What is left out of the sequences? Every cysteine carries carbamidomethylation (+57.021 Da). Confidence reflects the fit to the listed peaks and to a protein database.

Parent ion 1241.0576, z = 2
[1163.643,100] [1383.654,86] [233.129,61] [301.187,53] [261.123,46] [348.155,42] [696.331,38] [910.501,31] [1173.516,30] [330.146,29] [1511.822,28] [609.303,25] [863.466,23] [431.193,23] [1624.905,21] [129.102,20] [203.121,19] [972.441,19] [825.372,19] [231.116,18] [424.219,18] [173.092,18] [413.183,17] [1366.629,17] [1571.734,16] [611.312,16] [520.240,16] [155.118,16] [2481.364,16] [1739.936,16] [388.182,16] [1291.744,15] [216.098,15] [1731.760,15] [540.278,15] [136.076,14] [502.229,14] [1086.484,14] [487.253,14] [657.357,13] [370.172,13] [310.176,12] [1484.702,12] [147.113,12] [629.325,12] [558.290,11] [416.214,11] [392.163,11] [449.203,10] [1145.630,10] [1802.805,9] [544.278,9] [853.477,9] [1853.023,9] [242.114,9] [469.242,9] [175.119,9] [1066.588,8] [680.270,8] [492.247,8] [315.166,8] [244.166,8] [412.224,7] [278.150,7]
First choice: VMPYSTACSTPLSNFESGQNYK (secure)
Molecular formula: C107H161N27O37S2 | Monoisotopic mass: 2480.0988 Da | Precursor error: +0.7 ppm | Matched intensity: 42% | Observed mass: 2480.101 Da
Assignments:
| m/z | ion |
|---|---|
| 1383.654 | y12+ |
| 348.155 | internal-PYS |
| 696.331 | y6+ |
| 1173.516 | y10+ |
| 330.146 | internal-PYS-H2O |
| 609.303 | y5+ |
| 129.102 | y1-H2O+ |
| 203.121 | a2+ |
| 972.441 | y8+ |
| 825.372 | y7+ |
| 231.116 | b2+ |
| 424.219 | y3+ |
| 1366.629 | y12-NH3+ |
| 1571.734 | y14+ |
| 520.240 | internal-PYSTA |
| 1731.760 | y15+ |
| 136.076 | Y immonium |
| 1086.484 | y9+ |
| 310.176 | y2+ |
| 1484.702 | y13+ |
| 147.113 | y1+ |
| 392.163 | internal-MPY |
| 449.203 | internal-PYST |
| 1802.805 | y16+ |
| 680.270 | internal-PYSTAC |
| 315.166 | internal-LSN |

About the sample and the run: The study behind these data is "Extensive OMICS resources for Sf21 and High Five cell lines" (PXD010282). The study's record names Spodoptera frugiperda and Trichoplusia ni. Experimental condition: strain: Sf21; material: cells; extract: tryptic peptides, high pH reversed-phase prefractionated; method: MaxQuant Andromeda peak list, HCD FTMS. Proteolytic enzyme: trypsin. Fragment m/z values are singly charged equivalents where a charge could be assigned, and as recorded otherwise.